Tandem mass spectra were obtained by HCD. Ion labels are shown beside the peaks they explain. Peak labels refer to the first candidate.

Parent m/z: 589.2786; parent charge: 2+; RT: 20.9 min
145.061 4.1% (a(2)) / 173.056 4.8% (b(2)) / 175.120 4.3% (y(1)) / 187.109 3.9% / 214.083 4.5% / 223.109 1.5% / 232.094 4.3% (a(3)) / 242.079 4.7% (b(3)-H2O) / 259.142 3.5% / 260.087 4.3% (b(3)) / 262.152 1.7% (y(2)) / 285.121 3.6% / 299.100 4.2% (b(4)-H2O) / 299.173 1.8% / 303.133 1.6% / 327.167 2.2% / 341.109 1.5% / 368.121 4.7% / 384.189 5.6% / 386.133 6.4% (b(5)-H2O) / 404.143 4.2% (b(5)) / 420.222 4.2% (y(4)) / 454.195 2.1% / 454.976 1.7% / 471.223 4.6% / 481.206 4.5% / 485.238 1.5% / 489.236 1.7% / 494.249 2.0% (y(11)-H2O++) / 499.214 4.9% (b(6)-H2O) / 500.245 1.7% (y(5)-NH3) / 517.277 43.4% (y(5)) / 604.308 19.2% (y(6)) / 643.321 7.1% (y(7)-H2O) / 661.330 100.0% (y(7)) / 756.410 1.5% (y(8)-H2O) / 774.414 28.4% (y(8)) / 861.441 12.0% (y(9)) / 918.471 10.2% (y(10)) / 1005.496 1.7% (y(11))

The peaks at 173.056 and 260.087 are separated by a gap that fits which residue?
The match is serine (S): gap 87.031, residue mass 87.032.

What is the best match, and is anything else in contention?
  GDSGSLGSPSASR (high)

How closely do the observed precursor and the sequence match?
Error +4.7 ppm vs. calculated m/z 589.2758.